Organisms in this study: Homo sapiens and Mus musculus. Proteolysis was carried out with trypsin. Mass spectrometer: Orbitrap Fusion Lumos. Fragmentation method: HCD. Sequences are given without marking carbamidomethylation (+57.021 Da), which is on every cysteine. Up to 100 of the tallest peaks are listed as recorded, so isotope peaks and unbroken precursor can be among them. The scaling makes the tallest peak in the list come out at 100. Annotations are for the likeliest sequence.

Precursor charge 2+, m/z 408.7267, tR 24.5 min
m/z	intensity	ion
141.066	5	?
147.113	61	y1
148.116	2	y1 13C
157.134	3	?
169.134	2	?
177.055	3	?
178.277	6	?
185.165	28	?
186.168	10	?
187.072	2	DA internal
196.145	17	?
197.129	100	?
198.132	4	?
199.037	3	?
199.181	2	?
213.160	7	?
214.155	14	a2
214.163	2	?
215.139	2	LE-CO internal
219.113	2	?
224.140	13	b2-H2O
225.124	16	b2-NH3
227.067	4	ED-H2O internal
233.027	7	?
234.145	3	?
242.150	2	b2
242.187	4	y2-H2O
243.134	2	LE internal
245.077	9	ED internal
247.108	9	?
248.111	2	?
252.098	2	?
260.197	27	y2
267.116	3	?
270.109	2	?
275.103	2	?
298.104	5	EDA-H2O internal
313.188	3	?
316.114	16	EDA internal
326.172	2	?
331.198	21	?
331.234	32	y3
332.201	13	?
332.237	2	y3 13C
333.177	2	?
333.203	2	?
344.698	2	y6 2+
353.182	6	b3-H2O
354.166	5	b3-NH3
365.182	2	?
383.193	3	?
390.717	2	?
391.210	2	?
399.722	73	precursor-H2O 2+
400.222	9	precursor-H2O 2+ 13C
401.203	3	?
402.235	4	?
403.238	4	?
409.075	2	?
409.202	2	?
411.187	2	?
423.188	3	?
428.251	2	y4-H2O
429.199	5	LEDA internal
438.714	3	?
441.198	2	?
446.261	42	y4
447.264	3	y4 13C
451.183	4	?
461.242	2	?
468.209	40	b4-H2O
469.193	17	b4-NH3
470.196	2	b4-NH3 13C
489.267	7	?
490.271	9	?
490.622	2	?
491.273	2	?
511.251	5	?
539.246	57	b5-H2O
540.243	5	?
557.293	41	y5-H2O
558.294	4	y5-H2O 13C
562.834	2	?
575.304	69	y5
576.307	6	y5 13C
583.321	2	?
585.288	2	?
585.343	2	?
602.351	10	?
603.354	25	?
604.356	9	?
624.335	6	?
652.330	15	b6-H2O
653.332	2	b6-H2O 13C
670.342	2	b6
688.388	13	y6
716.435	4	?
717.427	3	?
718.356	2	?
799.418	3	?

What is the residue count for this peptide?
Residues: 7.

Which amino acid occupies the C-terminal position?
Residue: lysine (K).

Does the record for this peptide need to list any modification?
No modifications to list.

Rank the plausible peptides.
QLEDALK 0.99